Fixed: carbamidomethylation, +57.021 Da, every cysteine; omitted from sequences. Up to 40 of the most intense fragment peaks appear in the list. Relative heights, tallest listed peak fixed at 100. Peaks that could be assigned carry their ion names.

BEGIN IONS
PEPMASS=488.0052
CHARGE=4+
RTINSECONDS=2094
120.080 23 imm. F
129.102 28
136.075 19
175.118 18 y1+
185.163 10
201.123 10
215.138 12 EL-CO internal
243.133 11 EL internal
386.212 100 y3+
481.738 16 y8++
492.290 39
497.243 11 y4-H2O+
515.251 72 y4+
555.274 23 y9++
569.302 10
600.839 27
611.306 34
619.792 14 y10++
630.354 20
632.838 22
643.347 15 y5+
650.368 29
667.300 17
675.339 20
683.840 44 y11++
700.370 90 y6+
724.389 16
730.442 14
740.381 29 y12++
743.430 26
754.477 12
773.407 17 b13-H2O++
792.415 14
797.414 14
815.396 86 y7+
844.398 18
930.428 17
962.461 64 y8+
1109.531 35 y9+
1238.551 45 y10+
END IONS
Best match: VQELLKEFFDGKEPNR 99%
Modifications: none
Molecular formula: C88H137N23O27
Intensity explained: 64%
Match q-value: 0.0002
Source protein: Uncharacterized protein (PPAR00522_LOCUS9605, A0A7S0UZ16)
Residues: 370-385
Precursor neutral mass: 1947.992 Da

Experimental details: organism=Polytomella sp. SAG 198.80. Recorded for this sample: strain: SAG 198.80; material: cells; medium: HAP medium with acetate (1 gC/L); time: exponential growth phase. The proteins were cleaved with trypsin. Instrument | Q Exactive HF.